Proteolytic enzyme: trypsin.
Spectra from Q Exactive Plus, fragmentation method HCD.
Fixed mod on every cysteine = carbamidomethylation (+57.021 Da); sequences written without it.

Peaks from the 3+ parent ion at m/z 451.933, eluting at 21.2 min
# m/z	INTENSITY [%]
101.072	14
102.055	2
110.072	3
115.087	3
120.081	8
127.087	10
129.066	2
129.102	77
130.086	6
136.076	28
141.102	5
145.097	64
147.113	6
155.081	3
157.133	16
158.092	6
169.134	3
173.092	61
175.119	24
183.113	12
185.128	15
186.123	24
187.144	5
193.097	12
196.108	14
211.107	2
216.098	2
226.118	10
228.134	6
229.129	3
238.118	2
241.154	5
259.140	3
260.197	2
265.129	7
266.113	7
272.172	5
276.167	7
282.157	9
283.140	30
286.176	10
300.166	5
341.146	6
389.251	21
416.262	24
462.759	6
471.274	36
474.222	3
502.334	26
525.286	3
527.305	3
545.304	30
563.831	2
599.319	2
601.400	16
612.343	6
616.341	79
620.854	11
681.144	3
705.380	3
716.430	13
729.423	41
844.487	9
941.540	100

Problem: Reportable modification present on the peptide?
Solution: No, nothing to report.

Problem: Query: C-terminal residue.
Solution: Arginine (R).

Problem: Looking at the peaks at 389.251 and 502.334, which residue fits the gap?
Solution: Gap 113.083: leucine or isoleucine (L/I), residue mass 113.084.

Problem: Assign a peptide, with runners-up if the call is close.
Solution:
- INGKPQDVIITR (0.99)

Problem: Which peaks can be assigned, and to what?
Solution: Imm-Q 101.072 | y1-NH3 158.092 | y1 175.119 | y3-H2O^2 186.123 | b2-NH3 211.107 | b2 228.134 | y2-NH3 259.140 | y2 276.167 | internal NGK 300.166 | internal PQD 341.146 | y3 389.251 | y8-NH3^2 462.759 | y8^2 471.274 | y4 502.334 | y10^2 563.831 | y5 601.400 | y11-NH3^2 612.343 | y11^2 620.854 | y6 716.430 | y7 844.487 | y8 941.540

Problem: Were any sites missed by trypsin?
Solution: There are none.

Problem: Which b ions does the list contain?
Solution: b2.

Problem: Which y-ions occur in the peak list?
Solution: y1, y2, y3, y4, y5, y6, y7, y8, y10 and y11.